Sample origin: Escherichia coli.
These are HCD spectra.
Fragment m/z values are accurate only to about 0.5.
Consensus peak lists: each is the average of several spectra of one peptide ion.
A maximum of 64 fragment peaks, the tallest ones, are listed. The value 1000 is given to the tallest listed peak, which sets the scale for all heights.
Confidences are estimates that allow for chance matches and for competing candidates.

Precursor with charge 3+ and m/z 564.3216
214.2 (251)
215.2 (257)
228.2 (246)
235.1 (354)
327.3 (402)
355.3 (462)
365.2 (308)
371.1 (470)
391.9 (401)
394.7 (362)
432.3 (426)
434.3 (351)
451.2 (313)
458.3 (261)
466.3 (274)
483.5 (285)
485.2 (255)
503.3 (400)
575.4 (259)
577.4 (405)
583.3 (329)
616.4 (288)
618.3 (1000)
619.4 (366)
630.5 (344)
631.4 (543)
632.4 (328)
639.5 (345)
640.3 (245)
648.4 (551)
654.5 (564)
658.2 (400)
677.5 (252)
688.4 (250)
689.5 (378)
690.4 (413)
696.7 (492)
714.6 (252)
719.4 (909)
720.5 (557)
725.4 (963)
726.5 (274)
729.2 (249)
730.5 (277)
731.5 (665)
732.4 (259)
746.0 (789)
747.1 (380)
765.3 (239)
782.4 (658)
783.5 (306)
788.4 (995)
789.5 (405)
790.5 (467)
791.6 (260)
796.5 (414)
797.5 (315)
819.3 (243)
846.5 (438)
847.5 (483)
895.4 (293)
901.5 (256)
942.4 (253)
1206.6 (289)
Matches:
1) GELKPEQL[Label:13C(6)]AAALVSMK (confidence 99%)
Molecular formula: C68[13C]6H129N19O23S
Share of listed intensity explained: 25%
Bond coverage: 8 of 15
Species: Escherichia coli
Residues the ladder does not order: G1-L3, K4-E6, L12-V13, S14-K16
Matched peaks: 719.4 y7+, 782.4 b7+, 654.5 b6+, 720.5 y7+ isotope, 648.4 y6+, 696.7 y13++, 790.5 y8+, 577.4 y5+, 391.9 b7++, 451.2 b8++, 365.2 y3+, 783.5 b7+ isotope, 791.6 y8+ isotope, 901.5 b8+